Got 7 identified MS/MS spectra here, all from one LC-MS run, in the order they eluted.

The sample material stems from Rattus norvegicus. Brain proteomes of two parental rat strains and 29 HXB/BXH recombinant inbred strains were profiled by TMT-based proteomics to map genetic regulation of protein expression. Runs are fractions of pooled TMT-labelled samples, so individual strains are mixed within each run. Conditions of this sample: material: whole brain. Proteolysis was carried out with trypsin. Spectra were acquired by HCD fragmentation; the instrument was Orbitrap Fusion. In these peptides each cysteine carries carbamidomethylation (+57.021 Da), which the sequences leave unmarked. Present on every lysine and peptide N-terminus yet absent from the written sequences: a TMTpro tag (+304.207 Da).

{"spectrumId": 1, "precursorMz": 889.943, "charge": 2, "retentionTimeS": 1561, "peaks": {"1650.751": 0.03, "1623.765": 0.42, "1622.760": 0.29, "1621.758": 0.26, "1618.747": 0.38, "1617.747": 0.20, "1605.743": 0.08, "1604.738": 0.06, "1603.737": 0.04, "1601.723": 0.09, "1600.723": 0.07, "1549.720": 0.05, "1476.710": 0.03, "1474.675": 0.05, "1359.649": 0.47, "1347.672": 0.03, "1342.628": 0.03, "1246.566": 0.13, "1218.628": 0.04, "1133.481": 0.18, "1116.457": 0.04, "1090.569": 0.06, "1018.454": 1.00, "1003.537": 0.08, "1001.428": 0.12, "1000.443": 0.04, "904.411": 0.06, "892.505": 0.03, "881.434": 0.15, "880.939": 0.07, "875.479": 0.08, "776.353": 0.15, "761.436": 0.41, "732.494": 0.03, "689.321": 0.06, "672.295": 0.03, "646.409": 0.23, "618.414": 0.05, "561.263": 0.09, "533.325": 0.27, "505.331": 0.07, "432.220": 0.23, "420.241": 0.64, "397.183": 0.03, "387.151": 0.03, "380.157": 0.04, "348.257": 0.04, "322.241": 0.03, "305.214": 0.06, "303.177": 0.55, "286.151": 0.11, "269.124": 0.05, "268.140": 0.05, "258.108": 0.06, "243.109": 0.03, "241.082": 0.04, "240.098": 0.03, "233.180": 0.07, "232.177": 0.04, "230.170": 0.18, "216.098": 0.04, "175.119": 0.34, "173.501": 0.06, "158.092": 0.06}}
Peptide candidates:
1) DLLDNQSQEEQR 99%
Elemental formula: C66[13C]7H120N20[15N]2O29; Matched intensity: 70%; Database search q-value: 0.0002
What each peak is: y1-NH3 (158.092); y1 (175.119); internal-QS (216.098); internal-QE-H2O (240.098); internal-NQ (243.109); internal-QE (258.108); y2-NH3 (286.151); y2 (303.177); tag ion (305.214); internal-QEE (387.151); b1 (420.241); y3 (432.220); a2 (505.331); b2 (533.325); y4 (561.263); a3 (618.414); b3 (646.409); y5-NH3 (672.295); y5 (689.321); b4 (761.436); y6 (776.353); b5 (875.479); p-H2O^2 (880.939); p-NH3^2 (881.434); y7 (904.411); y8-H2O (1000.443); y8-NH3 (1001.428); b6 (1003.537); y8 (1018.454); b7 (1090.569); y9-NH3 (1116.457); y9 (1133.481); b8 (1218.628); y10 (1246.566); y11-NH3 (1342.628); b9 (1347.672); y11 (1359.649); b10 (1476.710)

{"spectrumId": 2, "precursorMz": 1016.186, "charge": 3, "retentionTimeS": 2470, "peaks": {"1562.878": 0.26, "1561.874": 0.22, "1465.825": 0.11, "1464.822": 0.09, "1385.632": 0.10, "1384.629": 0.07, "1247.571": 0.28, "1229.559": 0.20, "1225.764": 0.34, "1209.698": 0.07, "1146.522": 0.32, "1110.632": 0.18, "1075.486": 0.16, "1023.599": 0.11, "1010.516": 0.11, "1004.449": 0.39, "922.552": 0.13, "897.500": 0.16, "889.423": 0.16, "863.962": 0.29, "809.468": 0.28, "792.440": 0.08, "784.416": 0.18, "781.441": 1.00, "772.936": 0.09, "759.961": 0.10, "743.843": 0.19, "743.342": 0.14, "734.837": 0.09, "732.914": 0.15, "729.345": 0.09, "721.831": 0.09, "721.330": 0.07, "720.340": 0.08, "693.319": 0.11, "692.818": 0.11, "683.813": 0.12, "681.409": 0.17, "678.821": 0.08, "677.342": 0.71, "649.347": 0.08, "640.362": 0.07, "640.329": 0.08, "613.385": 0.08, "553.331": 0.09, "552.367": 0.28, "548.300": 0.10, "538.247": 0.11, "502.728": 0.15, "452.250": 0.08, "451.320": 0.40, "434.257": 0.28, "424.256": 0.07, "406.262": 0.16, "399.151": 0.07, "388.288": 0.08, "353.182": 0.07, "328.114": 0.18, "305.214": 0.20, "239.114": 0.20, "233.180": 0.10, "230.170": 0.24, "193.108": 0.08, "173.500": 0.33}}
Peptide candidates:
1) ENEPDDAATHTPPGTVSTLQETK 99%
Elemental formula: C117[13C]14H210N30[15N]4O48; Matched intensity: 72%; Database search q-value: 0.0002
What each peak is: internal-TH (239.114); tag ion (305.214); internal-PDD (328.114); internal-TPPG (353.182); internal-PDDA (399.151); a1 (406.262); b1 (434.257); y1 (451.320); internal-PPGTV (452.250); b2 (548.300); y2 (552.367); a3 (649.347); b3 (677.342); y3 (681.409); b10-H2O^2 (683.813); b10^2 (692.818); b10^2 M+1 (693.319); y11^2 (732.914); b11^2 (743.342); b11^2 M+1 (743.843); y12^2 (781.441); y4-NH3 (792.440); y4 (809.468); b5 (889.423); y5 (922.552); b6 (1004.449); p-NH3^3 (1010.516); y6 (1023.599); b7 (1075.486); y7 (1110.632); b8 (1146.522); y8 (1209.698); b9-H2O (1229.559); b9 (1247.571); b10 (1384.629); b10 M+1 (1385.632); y11 (1464.822); y11 M+1 (1465.825); y12 (1561.874); y12 M+1 (1562.878)

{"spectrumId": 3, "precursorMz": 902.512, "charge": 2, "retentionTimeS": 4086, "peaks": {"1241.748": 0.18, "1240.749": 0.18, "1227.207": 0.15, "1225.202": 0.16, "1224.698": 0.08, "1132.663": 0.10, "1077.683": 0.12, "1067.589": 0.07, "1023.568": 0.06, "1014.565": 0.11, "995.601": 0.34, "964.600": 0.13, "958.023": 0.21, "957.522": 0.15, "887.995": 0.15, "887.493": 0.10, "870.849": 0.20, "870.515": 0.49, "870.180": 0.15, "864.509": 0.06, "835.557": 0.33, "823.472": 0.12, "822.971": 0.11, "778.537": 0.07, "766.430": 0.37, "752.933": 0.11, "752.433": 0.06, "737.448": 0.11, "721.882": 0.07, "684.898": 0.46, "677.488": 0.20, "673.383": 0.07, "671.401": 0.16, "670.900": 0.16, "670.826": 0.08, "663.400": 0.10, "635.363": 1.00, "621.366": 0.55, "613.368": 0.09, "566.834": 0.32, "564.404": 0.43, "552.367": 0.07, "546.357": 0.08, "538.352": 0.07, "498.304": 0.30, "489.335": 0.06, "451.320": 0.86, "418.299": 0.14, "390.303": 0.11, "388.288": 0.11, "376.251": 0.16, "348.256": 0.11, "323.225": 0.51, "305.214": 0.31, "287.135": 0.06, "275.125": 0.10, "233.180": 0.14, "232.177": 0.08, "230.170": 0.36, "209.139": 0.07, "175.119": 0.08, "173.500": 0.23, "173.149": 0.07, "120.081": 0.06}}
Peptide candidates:
1) LQTCFINATK 90%
Elemental formula: C68[13C]14H136N16[15N]4O22S; Matched intensity: 15%; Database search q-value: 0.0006
What each peak is: imm(F) (120.081); tag ion (305.214); a1 (390.303); b1 (418.299); y1 (451.320); b2 (546.357); y2 (552.367); y4 (737.448); b6 (1067.589)

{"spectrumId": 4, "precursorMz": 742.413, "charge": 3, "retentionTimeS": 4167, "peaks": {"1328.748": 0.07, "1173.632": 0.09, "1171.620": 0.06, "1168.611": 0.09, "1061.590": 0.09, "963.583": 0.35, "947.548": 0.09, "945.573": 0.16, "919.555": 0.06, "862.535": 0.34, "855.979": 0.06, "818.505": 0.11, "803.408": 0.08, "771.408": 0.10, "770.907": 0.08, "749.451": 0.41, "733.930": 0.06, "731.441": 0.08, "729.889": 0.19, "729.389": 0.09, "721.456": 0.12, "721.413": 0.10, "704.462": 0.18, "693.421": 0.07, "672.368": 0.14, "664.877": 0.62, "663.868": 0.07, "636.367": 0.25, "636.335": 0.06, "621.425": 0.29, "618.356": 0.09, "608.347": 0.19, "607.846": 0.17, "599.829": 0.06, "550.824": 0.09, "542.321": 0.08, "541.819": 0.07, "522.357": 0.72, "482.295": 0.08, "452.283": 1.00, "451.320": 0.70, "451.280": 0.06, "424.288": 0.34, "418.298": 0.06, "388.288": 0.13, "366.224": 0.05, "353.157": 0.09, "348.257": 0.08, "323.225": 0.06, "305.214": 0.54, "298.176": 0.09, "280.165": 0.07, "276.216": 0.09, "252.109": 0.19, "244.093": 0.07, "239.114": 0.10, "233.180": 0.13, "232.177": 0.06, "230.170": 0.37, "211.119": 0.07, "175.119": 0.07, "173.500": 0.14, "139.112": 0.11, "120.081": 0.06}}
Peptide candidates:
1) FPSLLTHNENM(+15.99)VAK 99%
Elemental formula: C87[13C]14H163N21[15N]4O28S; Matched intensity: 70%; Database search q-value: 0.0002
What each peak is: imm(F) (120.081); internal-TH-CO (211.119); internal-TH (239.114); internal-NE (244.093); internal-HN (252.109); internal-PSL-H2O (280.165); internal-PSL (298.176); tag ion (305.214); internal-THN (353.157); a1 (424.288); y1 (451.320); b1 (452.283); y2 (522.357); b7-H2O^2 (541.819); b7-H2O^2 M+1 (542.321); b7^2 (550.824); b8^2 (607.846); b8^2 M+1 (608.347); b3-H2O (618.356); y3 (621.425); b3 (636.367); b9^2 (672.368); y4-CH4SO (704.462); a4 (721.456); b10^2 (729.389); y10-H2O^2 (729.889); b4-H2O (731.441); b4 (749.451); y5-CH4SO (818.505); b5 (862.535); b6-H2O (945.573); y6-CH4SO (947.548); b6 (963.583); y7-CH4SO (1061.590)

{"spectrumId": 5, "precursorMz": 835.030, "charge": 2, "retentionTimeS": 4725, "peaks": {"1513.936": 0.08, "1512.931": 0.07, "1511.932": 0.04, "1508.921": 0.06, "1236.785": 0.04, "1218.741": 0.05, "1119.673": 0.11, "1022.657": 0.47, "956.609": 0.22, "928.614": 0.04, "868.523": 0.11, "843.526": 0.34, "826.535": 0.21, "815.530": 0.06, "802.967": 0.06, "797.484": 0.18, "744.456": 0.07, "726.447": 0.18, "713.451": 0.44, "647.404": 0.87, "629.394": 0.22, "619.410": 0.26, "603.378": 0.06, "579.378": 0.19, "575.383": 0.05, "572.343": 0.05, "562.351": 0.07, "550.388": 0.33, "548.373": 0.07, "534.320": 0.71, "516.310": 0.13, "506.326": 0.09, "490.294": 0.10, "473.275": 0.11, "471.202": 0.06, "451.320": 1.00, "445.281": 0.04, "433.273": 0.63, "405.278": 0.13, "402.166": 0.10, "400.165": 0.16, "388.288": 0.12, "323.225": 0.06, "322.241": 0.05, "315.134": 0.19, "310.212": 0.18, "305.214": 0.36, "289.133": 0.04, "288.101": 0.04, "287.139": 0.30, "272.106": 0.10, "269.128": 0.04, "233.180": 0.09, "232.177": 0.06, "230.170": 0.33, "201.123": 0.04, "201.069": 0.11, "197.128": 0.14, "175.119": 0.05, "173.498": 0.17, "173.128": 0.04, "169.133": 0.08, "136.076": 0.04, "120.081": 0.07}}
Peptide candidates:
1) QTLPVIYVK 99%
Elemental formula: C67[13C]14H135N13[15N]4O19; Matched intensity: 69%; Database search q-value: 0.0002
What each peak is: imm(Y) (136.076); internal-PV-CO (169.133); internal-PV (197.128); tag ion (305.214); internal-LPV (310.212); a1 (405.278); b1 (433.273); y1 (451.320); internal-PVIY (473.275); a2 (506.326); b2-H2O (516.310); b2 (534.320); y2 (550.388); internal-PVIYV (572.343); a3 (619.410); b3-H2O (629.394); b3 (647.404); y3 (713.451); b4-H2O (726.447); b4 (744.456); a5 (815.530); y4 (826.535); b5 (843.526); a6 (928.614); b6 (956.609); y6 (1022.657); b7 (1119.673); b8 (1218.741); y8 (1236.785)

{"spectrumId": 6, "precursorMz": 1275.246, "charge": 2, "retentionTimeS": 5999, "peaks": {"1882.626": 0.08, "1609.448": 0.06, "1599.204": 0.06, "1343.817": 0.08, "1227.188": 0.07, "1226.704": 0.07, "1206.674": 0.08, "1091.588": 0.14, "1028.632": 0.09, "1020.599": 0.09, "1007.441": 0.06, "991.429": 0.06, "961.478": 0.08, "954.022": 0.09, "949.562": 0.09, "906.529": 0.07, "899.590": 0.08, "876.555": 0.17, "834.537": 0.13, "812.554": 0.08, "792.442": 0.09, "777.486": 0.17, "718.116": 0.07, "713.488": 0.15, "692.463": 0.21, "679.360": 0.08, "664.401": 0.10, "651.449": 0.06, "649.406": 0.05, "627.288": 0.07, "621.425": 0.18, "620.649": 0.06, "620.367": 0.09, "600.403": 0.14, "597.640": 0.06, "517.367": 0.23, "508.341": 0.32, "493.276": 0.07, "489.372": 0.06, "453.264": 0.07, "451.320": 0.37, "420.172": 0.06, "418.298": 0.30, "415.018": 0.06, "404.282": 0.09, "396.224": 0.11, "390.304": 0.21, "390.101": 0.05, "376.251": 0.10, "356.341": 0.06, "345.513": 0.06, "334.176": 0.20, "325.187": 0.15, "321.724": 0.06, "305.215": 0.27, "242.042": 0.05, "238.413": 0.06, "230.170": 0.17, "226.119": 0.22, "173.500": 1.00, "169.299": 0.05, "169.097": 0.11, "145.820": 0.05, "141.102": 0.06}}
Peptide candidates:
1) IVM(+15.99)LVSENPLLADAAALGK 99%
Elemental formula: C102[13C]14H199N23[15N]4O33S; Matched intensity: 47%; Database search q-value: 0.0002
What each peak is: tag ion (305.215); internal-NPL (325.187); a1 (390.304); b1 (418.298); y1 (451.320); a2 (489.372); y2 (508.341); b2 (517.367); b3-CH4SO (600.403); y3 (621.425); b3 (664.401); y4 (692.463); b4-CH4SO (713.488); b4 (777.486); b5-CH4SO (812.554); y6 (834.537); b5 (876.555); b6-CH4SO (899.590); y7 (949.562); y8 (1020.599); b7-CH4SO (1028.632); b8 (1206.674); y11 (1343.817)

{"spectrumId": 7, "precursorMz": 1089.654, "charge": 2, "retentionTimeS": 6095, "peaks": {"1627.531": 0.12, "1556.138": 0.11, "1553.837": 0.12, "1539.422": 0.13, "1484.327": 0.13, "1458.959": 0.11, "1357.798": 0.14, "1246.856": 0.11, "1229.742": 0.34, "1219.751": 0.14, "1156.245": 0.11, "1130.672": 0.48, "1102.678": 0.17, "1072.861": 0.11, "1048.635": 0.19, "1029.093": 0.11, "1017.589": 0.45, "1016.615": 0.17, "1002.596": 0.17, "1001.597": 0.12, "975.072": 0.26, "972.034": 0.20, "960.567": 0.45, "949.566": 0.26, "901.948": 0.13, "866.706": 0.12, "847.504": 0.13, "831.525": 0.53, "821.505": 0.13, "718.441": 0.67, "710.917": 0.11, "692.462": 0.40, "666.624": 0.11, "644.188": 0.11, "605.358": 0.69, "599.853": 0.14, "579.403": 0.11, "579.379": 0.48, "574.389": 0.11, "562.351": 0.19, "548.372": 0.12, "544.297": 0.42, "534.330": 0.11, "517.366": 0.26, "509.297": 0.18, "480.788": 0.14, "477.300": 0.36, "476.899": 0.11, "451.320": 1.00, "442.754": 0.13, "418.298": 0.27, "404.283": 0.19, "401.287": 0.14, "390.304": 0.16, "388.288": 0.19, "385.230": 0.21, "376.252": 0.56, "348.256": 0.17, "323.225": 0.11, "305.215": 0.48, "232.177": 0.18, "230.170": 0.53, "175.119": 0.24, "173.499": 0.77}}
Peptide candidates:
1) ATQLLEGLVQELQK 99%
Elemental formula: C85[13C]14H170N20[15N]4O29; Matched intensity: 51%; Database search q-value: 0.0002
What each peak is: tag ion (305.215); a1 (348.256); b1 (376.252); y1 (451.320); b2 (477.300); y2-NH3 (562.351); y2 (579.379); b3 (605.358); y3 (692.462); b4 (718.441); y4 (821.505); b5 (831.525); y5 (949.566); b6 (960.567); b7 (1017.589); y6 (1048.635); a8 (1102.678); b8 (1130.672); b9 (1229.742); b10 (1357.798)